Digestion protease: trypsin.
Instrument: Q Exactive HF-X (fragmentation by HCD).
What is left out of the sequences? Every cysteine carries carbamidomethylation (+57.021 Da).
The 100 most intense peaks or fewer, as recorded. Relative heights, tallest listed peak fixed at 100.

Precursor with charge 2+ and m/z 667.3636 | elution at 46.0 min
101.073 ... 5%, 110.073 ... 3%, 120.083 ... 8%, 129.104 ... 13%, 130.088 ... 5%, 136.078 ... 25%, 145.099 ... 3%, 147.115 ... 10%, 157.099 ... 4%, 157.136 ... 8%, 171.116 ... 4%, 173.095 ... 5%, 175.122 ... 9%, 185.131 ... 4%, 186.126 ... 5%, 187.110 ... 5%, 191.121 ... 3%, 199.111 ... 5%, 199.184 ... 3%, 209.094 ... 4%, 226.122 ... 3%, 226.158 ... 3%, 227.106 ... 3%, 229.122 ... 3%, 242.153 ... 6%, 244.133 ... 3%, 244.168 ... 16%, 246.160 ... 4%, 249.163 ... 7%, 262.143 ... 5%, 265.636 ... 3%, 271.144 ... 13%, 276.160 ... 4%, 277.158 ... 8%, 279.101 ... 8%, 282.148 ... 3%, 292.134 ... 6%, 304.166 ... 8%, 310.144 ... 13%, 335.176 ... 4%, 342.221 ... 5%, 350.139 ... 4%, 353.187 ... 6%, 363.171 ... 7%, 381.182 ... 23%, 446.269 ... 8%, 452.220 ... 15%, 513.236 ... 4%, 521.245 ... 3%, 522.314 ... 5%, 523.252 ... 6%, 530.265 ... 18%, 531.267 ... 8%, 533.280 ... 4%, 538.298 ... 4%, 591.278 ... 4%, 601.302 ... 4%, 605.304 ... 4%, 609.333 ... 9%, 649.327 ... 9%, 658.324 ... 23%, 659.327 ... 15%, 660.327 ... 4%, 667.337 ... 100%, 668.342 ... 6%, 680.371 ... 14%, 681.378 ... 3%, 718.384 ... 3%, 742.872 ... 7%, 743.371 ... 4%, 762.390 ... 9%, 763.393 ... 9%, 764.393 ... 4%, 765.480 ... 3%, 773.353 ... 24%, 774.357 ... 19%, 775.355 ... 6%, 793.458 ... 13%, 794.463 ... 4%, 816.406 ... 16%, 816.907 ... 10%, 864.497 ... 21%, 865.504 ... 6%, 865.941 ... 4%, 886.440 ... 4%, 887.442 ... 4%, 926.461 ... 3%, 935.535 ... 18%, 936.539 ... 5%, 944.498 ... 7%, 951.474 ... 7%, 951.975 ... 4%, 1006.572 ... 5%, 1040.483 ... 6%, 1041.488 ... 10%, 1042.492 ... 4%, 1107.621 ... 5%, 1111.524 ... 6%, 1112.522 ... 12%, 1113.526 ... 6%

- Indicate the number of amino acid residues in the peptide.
  The peptide is 13 residues long.

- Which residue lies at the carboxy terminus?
  Lysine (K)

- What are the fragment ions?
  147.12: y1 +K | 276.16: y2 +E | 446.27: y4 +GI | 609.33: y5 +Y | 680.37: y6 +A | 793.46: y7 +L | 864.50: y8 +A | 935.54: y9 +A | 1006.57: y10 +A | 1107.62: y11 +T | 227.11: b2 +EP | 129.10: y1-H2O | 130.09: y1-NH3 | 209.09: b2-H2O | 310.14: b3-H2O | 381.18: b4-H2O | 452.22: b5-H2O | 199.11: a2 | 226.12: internal-TAA-H2O | 244.13: internal-TAA | 292.13: internal-AYG | 136.08: imm(Y) | 681.38: y6 13C | 794.46: y7 13C | 865.50: y8 13C | 936.54: y9 13C

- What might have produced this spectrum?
  EPTAAALAYGIEK [99%]

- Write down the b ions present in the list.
  b2.

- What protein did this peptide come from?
  Chaperone protein DnaK (dnaK, A0A1D2KP24, Brochothrix thermosphacta), residues 145 to 157.

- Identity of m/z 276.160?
  m/z 276.160: y2, the last 2 residues (EK), charge 1+.